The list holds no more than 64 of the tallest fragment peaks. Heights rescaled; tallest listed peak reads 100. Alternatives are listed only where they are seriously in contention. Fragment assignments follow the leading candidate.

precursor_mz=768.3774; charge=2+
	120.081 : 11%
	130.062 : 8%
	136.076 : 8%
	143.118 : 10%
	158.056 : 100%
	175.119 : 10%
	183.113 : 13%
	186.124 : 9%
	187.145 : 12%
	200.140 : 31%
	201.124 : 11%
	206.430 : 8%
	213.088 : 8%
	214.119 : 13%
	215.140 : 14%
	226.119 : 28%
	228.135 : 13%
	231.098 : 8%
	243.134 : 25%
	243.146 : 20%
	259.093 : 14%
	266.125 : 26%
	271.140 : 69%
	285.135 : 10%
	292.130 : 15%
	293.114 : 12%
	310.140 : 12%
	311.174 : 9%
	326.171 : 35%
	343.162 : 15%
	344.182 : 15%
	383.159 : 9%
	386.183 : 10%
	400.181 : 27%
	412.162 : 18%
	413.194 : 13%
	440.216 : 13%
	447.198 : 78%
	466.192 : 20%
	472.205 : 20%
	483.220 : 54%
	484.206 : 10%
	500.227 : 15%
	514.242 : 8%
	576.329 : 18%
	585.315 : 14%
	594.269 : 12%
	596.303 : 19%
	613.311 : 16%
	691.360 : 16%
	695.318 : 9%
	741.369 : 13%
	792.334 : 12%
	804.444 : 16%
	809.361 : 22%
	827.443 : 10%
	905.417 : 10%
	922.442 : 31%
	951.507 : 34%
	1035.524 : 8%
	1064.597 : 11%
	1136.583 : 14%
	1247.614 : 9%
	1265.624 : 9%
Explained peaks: 310.140: y2 | 447.198: y3 | 594.269: y4 | 695.318: y5 | 809.361: y6 | 922.442: y7 | 1035.524: y8 | 1136.583: y9 | 1265.624: y10 | 158.056: b1 | 271.140: b2 | 400.181: b3 | 292.130: y2-H2O | 293.114: y2-NH3 | 792.334: y6-NH3 | 905.417: y7-NH3 | 1247.614: y10-H2O | 383.159: b3-NH3 | 483.220: b4-H2O | 484.206: b4-NH3 | 596.303: b5-H2O | 130.062: a1 | 243.146: a2 | 187.145: int TI-CO | 200.140: int IN-CO | 213.088: int ET-H2O | 215.140: int TI | 228.135: int IN | 231.098: int ET | 243.134: int IE | 266.125: int HQ | 285.135: int FH | 326.171: int IET-H2O | 344.182: int IET | 386.183: int TFH | 413.194: int FHQ | 500.227: int NTFH | 514.242: int TFHQ | 120.081: imm. F | 136.076: imm. Y
Putative peptide: (+43.01)-NIETIINTFHQY
Match confidence: near certain
Formula: C69H102N18O22
Mass error: -0.9 ppm
Share of listed intensity explained: 70%
From protein: Protein S100-A9 (S100A9, P06702)
Position in protein: 11-22
Protein's organism: Homo sapiens
Order not shown by the fragments: Q11-Y12

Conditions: The specimen is from Homo sapiens. Recorded for this sample: clinical group: histologically normal; time: adult; material: CD4+ T cells; extract: basic reversed-phase peptide fractionation; method: basic reversed-phase fractionation, LTQ Orbitrap Elite; fraction: 13. The method of fragmentation was HCD.